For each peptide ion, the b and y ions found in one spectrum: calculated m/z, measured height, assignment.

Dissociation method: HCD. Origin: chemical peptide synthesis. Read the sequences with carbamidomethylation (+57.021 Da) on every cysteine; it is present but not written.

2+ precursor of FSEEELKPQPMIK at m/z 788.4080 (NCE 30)
147.113 28 y1
235.108 15 b2
260.197 30 y2
364.150 14 b3
488.290 66 y4
493.193 12 b4
593.293 12 b10 2+
606.836 14 y10 2+
622.235 22 b5
671.358 19 y11 2+
713.401 100 y6
714.874 31 y12 2+
735.320 14 b6
841.496 46 y7
954.581 24 y8
1083.623 18 y9
1088.526 19 b9
1212.666 17 y10
1341.708 12 y11
1429.703 12 b12

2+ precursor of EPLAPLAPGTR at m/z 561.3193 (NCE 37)
175.119 7 y1
227.103 3 b2
276.167 1 y2
333.188 1 y3
340.187 2 b3
356.211 8 y7 2+
411.224 3 b4
430.241 28 y4
501.278 23 y5
614.362 12 y6
711.415 100 y7
782.452 15 y8
895.536 8 y9
992.589 1 y10

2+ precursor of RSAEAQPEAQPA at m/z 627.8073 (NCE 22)
187.108 86 y2
315.166 5 y3
322.162 1 b6 2+
370.688 1 b7 2+
386.203 1 y4
435.209 6 b8 2+
444.220 1 b4
470.728 14 b9 2+
515.257 2 b5
534.757 16 b10 2+
583.283 4 b11 2+
612.299 14 y6
643.316 37 b6
740.357 1 y7
740.369 1 b7
869.411 8 b8
940.437 12 y9
940.448 12 b9
1068.507 100 b10